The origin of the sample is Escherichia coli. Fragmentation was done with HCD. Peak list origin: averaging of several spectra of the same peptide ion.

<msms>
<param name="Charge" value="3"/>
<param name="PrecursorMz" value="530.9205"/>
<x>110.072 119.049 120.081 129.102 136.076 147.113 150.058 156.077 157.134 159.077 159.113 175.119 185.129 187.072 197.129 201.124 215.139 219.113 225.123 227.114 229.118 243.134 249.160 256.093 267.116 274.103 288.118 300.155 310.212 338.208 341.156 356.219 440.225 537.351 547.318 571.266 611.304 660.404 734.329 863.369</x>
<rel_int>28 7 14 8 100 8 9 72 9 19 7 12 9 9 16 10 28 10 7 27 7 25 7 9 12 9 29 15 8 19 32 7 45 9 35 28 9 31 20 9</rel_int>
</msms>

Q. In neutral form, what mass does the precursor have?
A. Neutral mass: 1589.740 Da; formula: (m/z − 1.00728) × 3.

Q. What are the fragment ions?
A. 110.072 -> immonium H, 136.076 -> immonium Y, 156.077 -> y1, 157.134 -> int(IA-CO), 159.077 -> int(AD-CO), 185.129 -> int(IA), 187.072 -> int(AD), 201.124 -> int(VE-CO), 215.139 -> a2, 225.123 -> b2-H2O, 227.114 -> y2, 229.118 -> int(VE), 243.134 -> b2, 256.093 -> int(ADS-H2O), 274.103 -> int(ADS), 300.155 -> int(IAD), 338.208 -> b3-H2O, 341.156 -> y3, 356.219 -> b3, 440.225 -> y4, 571.266 -> y5, 611.304 -> b6-H2O, 734.329 -> y6, 863.369 -> y7

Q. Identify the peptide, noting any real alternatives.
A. ELIADSVEYMVNAH
Match confidence: 99%